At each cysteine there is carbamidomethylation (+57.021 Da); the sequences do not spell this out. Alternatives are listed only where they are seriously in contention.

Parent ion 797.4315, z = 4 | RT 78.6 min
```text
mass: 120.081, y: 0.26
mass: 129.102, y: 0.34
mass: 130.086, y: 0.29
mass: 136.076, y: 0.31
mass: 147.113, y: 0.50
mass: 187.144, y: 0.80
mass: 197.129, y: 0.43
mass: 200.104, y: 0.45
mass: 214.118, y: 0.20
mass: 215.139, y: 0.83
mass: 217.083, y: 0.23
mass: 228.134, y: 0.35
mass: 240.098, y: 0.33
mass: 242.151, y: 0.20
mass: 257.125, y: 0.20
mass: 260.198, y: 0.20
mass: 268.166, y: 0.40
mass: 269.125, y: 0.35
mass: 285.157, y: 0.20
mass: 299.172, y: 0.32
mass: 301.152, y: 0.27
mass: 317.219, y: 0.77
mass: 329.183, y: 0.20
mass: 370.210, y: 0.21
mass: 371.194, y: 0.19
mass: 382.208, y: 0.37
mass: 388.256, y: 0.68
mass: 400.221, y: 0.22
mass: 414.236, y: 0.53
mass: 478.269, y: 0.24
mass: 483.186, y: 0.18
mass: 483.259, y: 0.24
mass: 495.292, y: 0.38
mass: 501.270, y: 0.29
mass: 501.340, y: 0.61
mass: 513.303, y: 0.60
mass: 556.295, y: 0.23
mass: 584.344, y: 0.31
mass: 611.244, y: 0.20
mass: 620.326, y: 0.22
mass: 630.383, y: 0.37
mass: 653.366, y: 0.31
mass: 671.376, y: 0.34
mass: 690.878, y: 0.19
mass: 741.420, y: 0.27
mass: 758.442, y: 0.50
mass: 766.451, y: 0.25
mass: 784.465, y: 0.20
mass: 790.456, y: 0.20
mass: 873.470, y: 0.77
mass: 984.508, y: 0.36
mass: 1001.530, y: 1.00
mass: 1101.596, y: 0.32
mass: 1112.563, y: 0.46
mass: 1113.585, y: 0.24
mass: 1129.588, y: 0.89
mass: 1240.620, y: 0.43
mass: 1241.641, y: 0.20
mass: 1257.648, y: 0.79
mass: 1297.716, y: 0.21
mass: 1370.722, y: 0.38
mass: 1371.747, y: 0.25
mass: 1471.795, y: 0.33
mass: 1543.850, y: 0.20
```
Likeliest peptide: LTAQVASLTSELTTLNATIQQQDQELAGLK with an M+1 precursor - 90%
Modified residues: none
Formula: C136H233N37O50
Calculated monoisotopic mass: 3184.6827 Da
Intensity explained: 81%
Cleavages seen: 19 of 29
Protein: Nuclear mitotic apparatus protein 1 (NUMA1, Q14980)
Location: 496-525
Peak annotations: 129.102 = y1-H2O, 130.086 = y1-NH3, 147.113 = y1, 187.144 = a2, 197.129 = b2-H2O, 200.104 = internal-AQ, 215.139 = b2, 217.083 = internal-SE, 228.134 = internal-QV, 242.151 = internal-IQ, 257.125 = internal-QQ, 260.198 = y2, 268.166 = b3-H2O, 299.172 = internal-AQV, 301.152 = internal-TAQ, 317.219 = y3, 329.183 = internal-TLN, 370.210 = internal-IQQ, 371.194 = internal-QEL, 388.256 = y4, 400.221 = internal-TAQV, 414.236 = b4, 495.292 = b5-H2O, 501.270 = y9++, 501.340 = y5, 513.303 = b5, 556.295 = y10-H2O++, 584.344 = b6, 620.326 = y11-H2O++, 630.383 = y6, 653.366 = b7-H2O, 671.376 = b7, 741.420 = y7-NH3, 758.442 = y7, 766.451 = b8-H2O, 784.465 = b8, 873.470 = y8, 984.508 = y9-NH3, 1001.530 = y9, 1112.563 = y10-NH3, 1129.588 = y10, 1240.620 = y11-NH3, 1257.648 = y11, 1297.716 = b13-H2O, 1370.722 = y12, 1471.795 = y13

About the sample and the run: The analysed material came from Homo sapiens. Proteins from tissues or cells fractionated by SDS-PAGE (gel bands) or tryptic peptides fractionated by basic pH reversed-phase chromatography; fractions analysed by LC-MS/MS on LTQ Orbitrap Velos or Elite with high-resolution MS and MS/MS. Recorded for this sample: clinical group: histologically normal; time: adult; material: monocytes; extract: basic reversed-phase peptide fractionation; method: basic reversed-phase fractionation, LTQ Orbitrap Elite; fraction: 02. Proteins were cut into peptides with trypsin. Fragmentation used: HCD.